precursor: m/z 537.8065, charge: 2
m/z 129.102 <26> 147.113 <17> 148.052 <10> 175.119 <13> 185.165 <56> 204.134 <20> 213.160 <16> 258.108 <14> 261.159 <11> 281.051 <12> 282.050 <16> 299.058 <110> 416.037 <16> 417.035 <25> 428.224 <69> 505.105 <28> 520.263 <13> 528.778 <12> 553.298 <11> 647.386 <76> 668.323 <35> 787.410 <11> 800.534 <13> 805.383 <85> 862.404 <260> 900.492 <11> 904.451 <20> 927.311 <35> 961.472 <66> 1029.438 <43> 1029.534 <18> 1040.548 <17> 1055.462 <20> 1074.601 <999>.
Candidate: none found
Measured neutral mass: 1073.598 Da

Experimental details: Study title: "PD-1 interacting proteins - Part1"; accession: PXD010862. organism=Mus musculus. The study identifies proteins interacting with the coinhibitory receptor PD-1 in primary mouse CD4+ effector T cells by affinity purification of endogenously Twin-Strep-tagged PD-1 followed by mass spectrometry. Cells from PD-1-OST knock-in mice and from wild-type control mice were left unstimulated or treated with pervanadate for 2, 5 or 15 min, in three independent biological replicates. Conditions of this sample: material: CD4+ effector T cells; extract: Strep-Tactin affinity purification of PD-1 complexes. The sample was digested using trypsin. Instrument for these spectra: Orbitrap Fusion Lumos. These are deconvoluted peaks, so an ion of higher charge, the precursor included, can appear at its 1+ m/z.